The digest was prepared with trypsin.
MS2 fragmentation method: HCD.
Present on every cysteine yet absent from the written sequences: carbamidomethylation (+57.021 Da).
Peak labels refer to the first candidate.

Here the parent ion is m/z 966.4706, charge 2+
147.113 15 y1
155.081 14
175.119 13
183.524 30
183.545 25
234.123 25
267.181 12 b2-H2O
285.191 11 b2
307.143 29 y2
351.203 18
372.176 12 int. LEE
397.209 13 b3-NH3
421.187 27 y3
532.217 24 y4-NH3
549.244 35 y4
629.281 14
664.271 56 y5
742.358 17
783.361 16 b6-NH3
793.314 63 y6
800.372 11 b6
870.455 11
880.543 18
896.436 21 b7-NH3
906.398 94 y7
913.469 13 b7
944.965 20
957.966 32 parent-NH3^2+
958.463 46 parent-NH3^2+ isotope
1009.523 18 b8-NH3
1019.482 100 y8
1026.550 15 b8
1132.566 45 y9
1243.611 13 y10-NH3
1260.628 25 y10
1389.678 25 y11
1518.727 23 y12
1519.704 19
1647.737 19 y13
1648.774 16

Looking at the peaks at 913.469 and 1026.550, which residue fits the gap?
They sit 113.081 apart, and that matches leucine or isoleucine (L/I) (residue mass 113.084).

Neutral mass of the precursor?
1930.927 Da, i.e. (m/z − 1.00728) × 2.

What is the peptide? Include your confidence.
(carb)-KLEEEQIILEDQNCK
Chance of being right: 99%

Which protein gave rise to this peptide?
Myosin-9 (MYH9, P35579), residues 975 to 989.